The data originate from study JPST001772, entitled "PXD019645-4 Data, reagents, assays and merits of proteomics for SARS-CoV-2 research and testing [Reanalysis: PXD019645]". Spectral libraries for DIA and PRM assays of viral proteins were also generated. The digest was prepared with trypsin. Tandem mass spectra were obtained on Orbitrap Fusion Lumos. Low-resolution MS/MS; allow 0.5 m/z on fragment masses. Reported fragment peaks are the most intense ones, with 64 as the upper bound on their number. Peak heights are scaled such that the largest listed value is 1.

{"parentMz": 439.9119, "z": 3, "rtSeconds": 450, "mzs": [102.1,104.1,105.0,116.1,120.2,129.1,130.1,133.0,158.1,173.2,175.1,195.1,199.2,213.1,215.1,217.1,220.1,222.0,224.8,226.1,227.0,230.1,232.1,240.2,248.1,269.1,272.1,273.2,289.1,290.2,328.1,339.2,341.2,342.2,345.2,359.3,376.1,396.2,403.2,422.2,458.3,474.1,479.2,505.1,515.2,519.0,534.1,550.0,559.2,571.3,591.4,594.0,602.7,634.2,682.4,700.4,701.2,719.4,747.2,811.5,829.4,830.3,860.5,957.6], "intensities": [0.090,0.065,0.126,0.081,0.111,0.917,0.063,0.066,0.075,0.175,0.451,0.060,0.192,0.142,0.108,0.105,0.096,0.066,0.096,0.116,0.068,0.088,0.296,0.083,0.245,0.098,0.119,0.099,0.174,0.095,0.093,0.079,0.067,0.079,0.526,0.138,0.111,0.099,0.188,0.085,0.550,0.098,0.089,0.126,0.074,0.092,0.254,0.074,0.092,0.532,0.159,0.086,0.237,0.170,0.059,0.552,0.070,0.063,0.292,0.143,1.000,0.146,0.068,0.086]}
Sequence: ISC(+57.02)KEELLLGR
Conf.: almost certain
Mods: carbamidomethylation on C3 | Chemical formula: C56H100N16O18S | Calculated monoisotopic mass: 1316.7122 Da | Matched intensity: 48% | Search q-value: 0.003
Annotated peaks: 175.1 = y1 | 232.1 = y2 | 345.2 = y3 | 458.3 = y4 | 571.3 = y5 | 700.4 = y6 | 829.4 = y7 | 957.6 = y8 | 479.2 = y8 2+ | 559.2 = y9 2+ | 602.7 = y10 2+ | 747.2 = b6 | 860.5 = b7 | 158.1 = y1-NH3 | 328.1 = y3-NH3 | 682.4 = y6-H2O | 173.2 = a2 or y3 2+ | 830.3 = y7 isotope